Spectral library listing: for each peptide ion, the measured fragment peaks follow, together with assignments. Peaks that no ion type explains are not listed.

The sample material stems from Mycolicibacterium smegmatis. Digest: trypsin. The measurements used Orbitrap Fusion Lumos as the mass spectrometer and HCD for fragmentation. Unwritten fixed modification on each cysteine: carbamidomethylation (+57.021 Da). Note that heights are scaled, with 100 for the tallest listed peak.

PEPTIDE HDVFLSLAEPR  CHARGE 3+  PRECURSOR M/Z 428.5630
> 120.080  8.7% [immonium F]
> 158.091  5.3% [y1-NH3]
> 173.127  13.5% [LS-CO internal]
> 175.118  22.3% [y1]
> 201.122  8.6% [LS internal]
> 253.092  28.9% [b2]
> 255.144  20.8% [y2-NH3]
> 272.171  100.0% [y2]
> 334.150  12.4% [b3-H2O]
> 352.160  34.1% [b3]
> 471.234  10.0% [a4]
> 472.249  65.1% [y4]
> 499.228  40.2% [b4]
> 585.332  20.4% [y5]
> 612.311  9.6% [b5]
> 672.365  18.5% [y6]
> 681.332  16.8% [b6-H2O]
> 699.345  6.2% [b6]
Probability correct: 99%